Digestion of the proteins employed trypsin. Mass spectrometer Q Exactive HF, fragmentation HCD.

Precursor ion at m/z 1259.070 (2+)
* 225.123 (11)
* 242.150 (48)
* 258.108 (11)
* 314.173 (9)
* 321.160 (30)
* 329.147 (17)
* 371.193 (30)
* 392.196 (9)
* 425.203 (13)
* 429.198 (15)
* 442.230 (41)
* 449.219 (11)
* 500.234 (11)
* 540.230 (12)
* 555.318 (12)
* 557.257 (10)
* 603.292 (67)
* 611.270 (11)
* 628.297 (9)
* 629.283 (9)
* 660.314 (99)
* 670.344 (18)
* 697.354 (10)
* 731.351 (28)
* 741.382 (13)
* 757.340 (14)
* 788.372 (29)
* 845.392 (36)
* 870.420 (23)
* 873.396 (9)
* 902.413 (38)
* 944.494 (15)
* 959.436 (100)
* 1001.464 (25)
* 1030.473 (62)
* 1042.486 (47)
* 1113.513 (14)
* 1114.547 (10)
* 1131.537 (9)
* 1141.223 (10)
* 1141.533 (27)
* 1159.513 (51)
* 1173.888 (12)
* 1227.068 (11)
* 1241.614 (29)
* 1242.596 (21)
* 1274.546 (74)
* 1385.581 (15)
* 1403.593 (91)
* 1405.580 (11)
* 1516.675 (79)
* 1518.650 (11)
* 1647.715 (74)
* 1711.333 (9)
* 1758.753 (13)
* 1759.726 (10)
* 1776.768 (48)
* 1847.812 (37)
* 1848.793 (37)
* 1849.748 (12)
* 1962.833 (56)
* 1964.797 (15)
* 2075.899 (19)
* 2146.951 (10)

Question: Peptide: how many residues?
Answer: 26 residues in total.

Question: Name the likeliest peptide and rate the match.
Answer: LQEALDAEMLEDEAGGGGAGPGGAC(pam)K (0.99)

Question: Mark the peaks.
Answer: [(225.123, "b2-NH3"), (242.150, "b2"), (258.108, "int. QE"), (314.173, "int. EAL"), (321.160, "y2"), (329.147, "int. QEA"), (371.193, "b3"), (392.196, "y3"), (425.203, "b4-NH3"), (429.198, "int. EALD"), (442.230, "b4"), (449.219, "y4"), (555.318, "b5"), (603.292, "y6"), (660.314, "y7"), (670.344, "b6"), (731.351, "y8"), (741.382, "b7"), (788.372, "y9"), (845.392, "y10"), (870.420, "b8"), (902.413, "y11"), (959.436, "y12"), (1001.464, "b9"), (1030.473, "y13"), (1114.547, "b10"), (1159.513, "y14"), (1274.546, "y15"), (1385.581, "y16-H2O"), (1403.593, "y16"), (1516.675, "y17"), (1647.715, "y18"), (1758.753, "y19-H2O"), (1759.726, "y19-NH3"), (1776.768, "y19"), (1847.812, "y20"), (1962.833, "y21"), (2075.899, "y22"), (2146.951, "y23")]

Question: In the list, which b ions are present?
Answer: b2, b3, b4, b5, b6, b7, b8, b9 and b10.